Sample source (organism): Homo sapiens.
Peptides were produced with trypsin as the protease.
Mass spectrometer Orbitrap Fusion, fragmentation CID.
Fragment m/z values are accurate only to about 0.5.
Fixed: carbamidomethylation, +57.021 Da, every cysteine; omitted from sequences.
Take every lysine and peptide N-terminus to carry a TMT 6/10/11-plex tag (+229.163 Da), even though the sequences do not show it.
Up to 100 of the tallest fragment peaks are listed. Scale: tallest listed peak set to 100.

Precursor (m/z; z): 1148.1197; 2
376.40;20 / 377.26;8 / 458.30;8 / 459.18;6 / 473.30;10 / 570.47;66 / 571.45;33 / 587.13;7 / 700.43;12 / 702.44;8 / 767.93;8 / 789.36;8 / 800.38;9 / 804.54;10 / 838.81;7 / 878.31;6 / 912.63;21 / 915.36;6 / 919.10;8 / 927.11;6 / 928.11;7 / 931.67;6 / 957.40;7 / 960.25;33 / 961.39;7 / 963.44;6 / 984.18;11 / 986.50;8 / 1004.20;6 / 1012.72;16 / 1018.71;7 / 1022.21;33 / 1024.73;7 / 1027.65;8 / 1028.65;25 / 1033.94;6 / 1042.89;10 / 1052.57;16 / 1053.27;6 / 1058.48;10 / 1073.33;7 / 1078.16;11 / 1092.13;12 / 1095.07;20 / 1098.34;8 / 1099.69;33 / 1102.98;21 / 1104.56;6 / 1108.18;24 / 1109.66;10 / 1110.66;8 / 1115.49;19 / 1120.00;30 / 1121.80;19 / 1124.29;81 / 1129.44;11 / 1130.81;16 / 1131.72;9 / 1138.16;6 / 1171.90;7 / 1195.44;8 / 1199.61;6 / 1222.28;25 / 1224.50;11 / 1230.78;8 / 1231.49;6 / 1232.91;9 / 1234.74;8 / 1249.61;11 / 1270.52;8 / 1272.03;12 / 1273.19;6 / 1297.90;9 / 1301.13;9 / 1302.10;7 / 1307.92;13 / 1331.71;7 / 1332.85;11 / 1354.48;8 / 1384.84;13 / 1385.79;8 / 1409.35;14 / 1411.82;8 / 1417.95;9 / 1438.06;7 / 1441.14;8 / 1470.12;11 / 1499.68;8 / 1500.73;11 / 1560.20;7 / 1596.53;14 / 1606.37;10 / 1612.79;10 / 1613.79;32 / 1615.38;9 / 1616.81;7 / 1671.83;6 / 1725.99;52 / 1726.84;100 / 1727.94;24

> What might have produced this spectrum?
LDEIPDDEDLDLIPPK
Confidence: confident

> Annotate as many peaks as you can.
y_3 = 570.47, b_13 = 1725.99, y_3 isotope = 571.45, b_6 = 912.63, y_1 = 376.40, y_8-H2O = 1121.80, b_10 = 1384.84, b_4 = 700.43, b_12 = 1612.79, y_2 = 473.30, b_2 = 458.30, b_7 = 1027.65, b_10 isotope = 1385.79, b_11 = 1499.68, y_7 = 1024.73

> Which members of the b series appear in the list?
b2, b4, b6, b7, b10, b11, b12 and b13.

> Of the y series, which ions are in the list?
y1, y2, y3 and y7.